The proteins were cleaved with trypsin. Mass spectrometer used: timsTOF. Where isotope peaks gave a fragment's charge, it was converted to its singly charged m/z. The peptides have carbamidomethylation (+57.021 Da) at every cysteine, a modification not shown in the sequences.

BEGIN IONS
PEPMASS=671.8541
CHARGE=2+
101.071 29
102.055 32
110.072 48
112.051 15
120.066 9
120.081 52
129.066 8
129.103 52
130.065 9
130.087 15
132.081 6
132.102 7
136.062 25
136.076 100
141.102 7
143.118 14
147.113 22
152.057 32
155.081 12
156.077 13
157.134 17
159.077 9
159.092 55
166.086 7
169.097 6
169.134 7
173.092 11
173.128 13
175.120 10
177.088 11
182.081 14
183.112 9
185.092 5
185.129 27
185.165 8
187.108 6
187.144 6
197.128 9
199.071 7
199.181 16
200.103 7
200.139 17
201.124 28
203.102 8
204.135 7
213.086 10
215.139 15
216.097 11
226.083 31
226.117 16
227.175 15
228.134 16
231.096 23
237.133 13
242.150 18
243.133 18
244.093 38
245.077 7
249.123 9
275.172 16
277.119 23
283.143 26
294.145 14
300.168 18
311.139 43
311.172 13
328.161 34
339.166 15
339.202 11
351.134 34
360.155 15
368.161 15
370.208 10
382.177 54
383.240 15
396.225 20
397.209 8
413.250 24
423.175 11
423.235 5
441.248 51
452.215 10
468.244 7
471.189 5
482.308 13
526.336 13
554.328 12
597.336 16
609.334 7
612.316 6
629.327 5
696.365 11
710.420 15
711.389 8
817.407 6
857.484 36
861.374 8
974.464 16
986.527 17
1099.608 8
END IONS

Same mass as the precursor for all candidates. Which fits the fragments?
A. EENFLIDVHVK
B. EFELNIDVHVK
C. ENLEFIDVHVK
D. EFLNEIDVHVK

Option C, ENLEFIDVHVK. b and y ion matches: 5 for A, 6 for B, 9 for C and 6 for D.

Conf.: 0.99
Ion assignments: 129.103: y1-H2O | 120.081: F immonium | 110.072: H immonium | 244.093: b2 | 857.484: y7 | 102.055: a1 | 226.083: b2-H2O | 147.113: y1 | 986.527: y8 | 597.336: y5 | 383.240: y3 | 710.420: y6 | 339.166: b3-H2O | 130.087: y1-NH3 | 482.308: y4 | 216.097: a2 | 1099.608: y9